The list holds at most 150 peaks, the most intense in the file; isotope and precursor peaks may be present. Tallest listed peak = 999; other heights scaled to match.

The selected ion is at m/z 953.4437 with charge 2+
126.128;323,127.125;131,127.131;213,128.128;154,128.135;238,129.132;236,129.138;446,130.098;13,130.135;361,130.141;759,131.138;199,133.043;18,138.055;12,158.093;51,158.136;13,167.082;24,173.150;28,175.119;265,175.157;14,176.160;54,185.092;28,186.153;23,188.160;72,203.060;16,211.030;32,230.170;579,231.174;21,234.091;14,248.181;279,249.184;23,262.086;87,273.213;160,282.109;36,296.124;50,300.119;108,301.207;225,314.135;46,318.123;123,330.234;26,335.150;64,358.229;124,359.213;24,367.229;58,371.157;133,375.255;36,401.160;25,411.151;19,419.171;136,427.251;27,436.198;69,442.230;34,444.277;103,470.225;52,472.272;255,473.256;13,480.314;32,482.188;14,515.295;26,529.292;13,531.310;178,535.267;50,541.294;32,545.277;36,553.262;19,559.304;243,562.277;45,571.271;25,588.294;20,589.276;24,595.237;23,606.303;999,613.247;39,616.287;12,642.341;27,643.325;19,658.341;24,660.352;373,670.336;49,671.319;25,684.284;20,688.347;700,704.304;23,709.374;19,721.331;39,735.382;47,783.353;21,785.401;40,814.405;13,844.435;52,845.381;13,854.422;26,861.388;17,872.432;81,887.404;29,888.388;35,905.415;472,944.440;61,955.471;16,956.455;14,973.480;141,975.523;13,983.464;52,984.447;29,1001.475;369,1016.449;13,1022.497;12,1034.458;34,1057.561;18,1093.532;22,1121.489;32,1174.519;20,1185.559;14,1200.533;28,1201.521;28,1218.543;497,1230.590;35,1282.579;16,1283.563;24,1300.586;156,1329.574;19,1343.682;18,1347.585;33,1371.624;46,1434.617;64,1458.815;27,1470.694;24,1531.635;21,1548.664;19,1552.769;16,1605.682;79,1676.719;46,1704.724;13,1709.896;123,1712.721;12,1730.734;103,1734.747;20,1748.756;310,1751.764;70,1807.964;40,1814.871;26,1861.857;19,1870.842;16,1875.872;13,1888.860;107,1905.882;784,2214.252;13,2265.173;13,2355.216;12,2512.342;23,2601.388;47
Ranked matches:
1) [TMT6plex]-AGNSEPSEPSDAVTC[Carbamidomethyl]R: 0.99
Chemical formula: C73[13C]4H125N22[15N]O31S; Calculated monoisotopic mass: 1904.8737 Da; Precursor error: -0.5 ppm; Explained intensity: 83%; Order not shown by the fragments: P9-S10
Ion assignments: [(175.119, "y1"), (335.150, "y2"), (436.198, "y3"), (535.267, "y4"), (606.303, "y5"), (721.331, "y6"), (905.415, "y8"), (1034.458, "y9"), (1121.489, "y10"), (1218.543, "y11"), (1347.585, "y12"), (1434.617, "y13"), (1548.664, "y14"), (1605.682, "y15"), (301.207, "b1"), (358.229, "b2"), (472.272, "b3"), (559.304, "b4"), (688.347, "b5"), (785.401, "b6"), (872.432, "b7"), (1001.475, "b8"), (1185.559, "b10"), (1300.586, "b11"), (1371.624, "b12"), (1470.694, "b13"), (158.093, "y1-NH3"), (318.123, "y2-NH3"), (419.171, "y3-NH3"), (588.294, "y5-H2O"), (589.276, "y5-NH3"), (704.304, "y6-NH3"), (887.404, "y8-H2O"), (888.388, "y8-NH3"), (1016.449, "y9-H2O"), (1200.533, "y11-H2O"), (1201.521, "y11-NH3"), (1329.574, "y12-H2O"), (1531.635, "y14-NH3"), (541.294, "b4-H2O"), (670.336, "b5-H2O"), (671.319, "b5-NH3"), (854.422, "b7-H2O"), (983.464, "b8-H2O"), (984.447, "b8-NH3"), (1282.579, "b11-H2O"), (1283.563, "b11-NH3"), (273.213, "a1"), (330.234, "a2"), (444.277, "a3"), (531.310, "a4"), (660.352, "a5"), (844.435, "a7"), (973.480, "a8"), (944.440, "prec-H2O 2+"), (1905.882, "prec"), (167.082, "int PS-H2O"), (185.092, "int PS"), (234.091, "int TC[Carbamidomethyl]-CO"), (262.086, "int TC[Carbamidomethyl]"), (282.109, "int PSD-H2O"), (296.124, "int SEP-H2O"), (300.119, "int PSD"), (314.135, "int SEP"), (371.157, "int PSDA"), (470.225, "int PSDAV"), (571.271, "int PSDAVT"), (613.247, "int PSEPSD"), (133.043, "imm C(cam)"), (230.170, "intact tag"), (126.128, "tag reporter"), (127.125, "tag reporter"), (127.131, "tag reporter"), (128.128, "tag reporter"), (128.135, "tag reporter"), (129.132, "tag reporter"), (129.138, "tag reporter"), (130.135, "tag reporter"), (130.141, "tag reporter"), (131.138, "tag reporter"), (231.174, "intact tag M+1")]

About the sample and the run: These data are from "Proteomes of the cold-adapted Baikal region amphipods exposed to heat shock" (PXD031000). Sample details: organism: Eulimnogammarus cyaneus; material: whole body; mixed conditions: heat shock (24.6 °C, 24 h), control 6 °C before and after exposition, pooled reference. The peptides result from digestion with trypsin. Spectra from Q Exactive. Where isotope peaks gave a fragment's charge, it was converted to its singly charged m/z.